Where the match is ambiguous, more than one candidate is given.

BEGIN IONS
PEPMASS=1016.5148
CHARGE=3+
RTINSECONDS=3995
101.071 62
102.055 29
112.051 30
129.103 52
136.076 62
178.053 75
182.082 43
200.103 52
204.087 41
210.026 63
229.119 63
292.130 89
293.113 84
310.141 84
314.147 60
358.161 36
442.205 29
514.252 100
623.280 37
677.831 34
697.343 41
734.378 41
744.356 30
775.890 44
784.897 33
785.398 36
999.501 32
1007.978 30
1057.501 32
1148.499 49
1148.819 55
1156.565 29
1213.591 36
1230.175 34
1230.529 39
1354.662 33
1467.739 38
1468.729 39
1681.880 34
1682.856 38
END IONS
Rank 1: IDEPLEGSEDRIITITGTQDQIQNAQY
Confidence: 90%
Modified residues: none
Calculated monoisotopic mass: 3046.4731 Da
Precursor mass error: +16.2 ppm
From protein: Heterogeneous nuclear ribonucleoprotein K (HNRNPK, P61978)
Position in protein: 423-449
Taxon: Homo sapiens
Precursor neutral mass: 3046.523 Da
Order not fixed by the main ion series: I1-D2, P4-E6, G7-I12, T16-Q21, Q23-A25
Identified fragments:
101.071,immonium Q
102.055,immonium E
136.076,immonium Y
182.082,y1
229.119,b2
292.130,y2-H2O
293.113,y2-NH3
310.141,y2
314.147,QNA internal
358.161,b3
442.205,QNAQ internal
623.280,y5
677.831,b12^2+
697.343,b6
734.378,b13^2+
775.890,b14-H2O^2+
784.897,b14^2+
785.398,b14^2+ 13C
1156.565,b21^2+
1354.662,b12
1467.739,b13
1681.880,b15

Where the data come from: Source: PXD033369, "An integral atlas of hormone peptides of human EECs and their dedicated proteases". Source organism: Homo sapiens. Lysates: urea lysis, methanol/chloroform peptide extraction; supernatants acidified. Reduction/alkylation, Oasis HLB SPE. Nano-LC C18 (Poroshell 50 cm), 95 min gradient, Orbitrap Exploris 480 DDA, stepped HCD. Proteolytic enzyme: trypsin. Instrument = Orbitrap Exploris 480.